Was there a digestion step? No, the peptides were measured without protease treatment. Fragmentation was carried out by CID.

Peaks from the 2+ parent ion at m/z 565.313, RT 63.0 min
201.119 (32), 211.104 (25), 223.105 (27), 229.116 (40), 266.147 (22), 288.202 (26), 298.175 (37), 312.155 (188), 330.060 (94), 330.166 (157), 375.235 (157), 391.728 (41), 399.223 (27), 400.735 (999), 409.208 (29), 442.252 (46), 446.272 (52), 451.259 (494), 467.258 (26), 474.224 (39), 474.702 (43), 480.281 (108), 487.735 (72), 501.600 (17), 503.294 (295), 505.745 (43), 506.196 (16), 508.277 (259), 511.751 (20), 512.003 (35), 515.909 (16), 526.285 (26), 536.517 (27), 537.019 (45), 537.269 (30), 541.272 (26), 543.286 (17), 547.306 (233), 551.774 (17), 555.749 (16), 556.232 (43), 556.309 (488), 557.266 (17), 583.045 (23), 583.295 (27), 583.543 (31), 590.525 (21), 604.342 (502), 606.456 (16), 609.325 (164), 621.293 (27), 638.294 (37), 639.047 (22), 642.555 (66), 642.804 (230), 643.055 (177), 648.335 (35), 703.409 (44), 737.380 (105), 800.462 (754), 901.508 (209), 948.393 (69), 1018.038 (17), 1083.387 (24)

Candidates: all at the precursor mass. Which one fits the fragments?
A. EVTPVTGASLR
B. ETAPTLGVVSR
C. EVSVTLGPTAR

Select A (EVTPVTGASLR). The b and y ions that match come to 13 for A, 0 for B and 3 for C.

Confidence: 99%
What each peak is:
* 229.116 = b2
* 288.202 = y2
* 298.175 = int VTP
* 312.155 = b3-H2O
* 330.166 = b3
* 375.235 = y3
* 391.728 = y8-H2O++
* 399.223 = int TPVT
* 400.735 = y8++
* 409.208 = b4-H2O
* 442.252 = y9-H2O++
* 446.272 = y4
* 451.259 = y9++
* 503.294 = y5
* 508.277 = b5-H2O
* 526.285 = b5
* 556.309 = prec-H2O++
* 604.342 = y6
* 609.325 = b6-H2O
* 703.409 = y7
* 737.380 = b8-H2O
* 800.462 = y8
* 901.508 = y9